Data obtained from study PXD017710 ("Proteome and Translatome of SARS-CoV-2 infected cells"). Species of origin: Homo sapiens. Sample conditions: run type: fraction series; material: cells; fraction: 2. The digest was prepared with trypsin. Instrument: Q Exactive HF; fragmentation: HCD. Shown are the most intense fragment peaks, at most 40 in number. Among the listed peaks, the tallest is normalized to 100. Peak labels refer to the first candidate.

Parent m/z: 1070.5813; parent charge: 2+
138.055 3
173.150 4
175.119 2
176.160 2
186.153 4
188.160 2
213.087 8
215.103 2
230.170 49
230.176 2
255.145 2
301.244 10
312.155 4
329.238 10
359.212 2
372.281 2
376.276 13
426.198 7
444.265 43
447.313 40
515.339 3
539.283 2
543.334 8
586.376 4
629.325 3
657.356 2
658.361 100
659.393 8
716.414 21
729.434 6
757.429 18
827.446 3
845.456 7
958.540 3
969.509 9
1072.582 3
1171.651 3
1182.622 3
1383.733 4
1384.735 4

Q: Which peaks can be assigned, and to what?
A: 658.361 = b4 | 230.170 = intact tag | 444.265 = b2 | 447.313 = y2 | 716.414 = y5 | 757.429 = b5 | 376.276 = y1 | 329.238 = b1 | 301.244 = a1 | 969.509 = b7 | 213.087 = int(PD) | 659.393 = y4 | 543.334 = b3 | 426.198 = int(PDVN) | 845.456 = y6 | 729.434 = a5 | 1384.735 = y11 isotope | 312.155 = int(DVP) | 1383.733 = y11 | 827.446 = y6-H2O | 515.339 = a3 | 1182.622 = b9 | 1072.582 = y8 | 958.540 = y7 | 1171.651 = y9 | 539.283 = int(PDVNI) | 215.103 = int(DV)

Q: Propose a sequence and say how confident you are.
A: [+229.1629]-VDVDVPDVNIEGPDAK[+229.1629]
Match probability: 99%
Other possibilities: n/a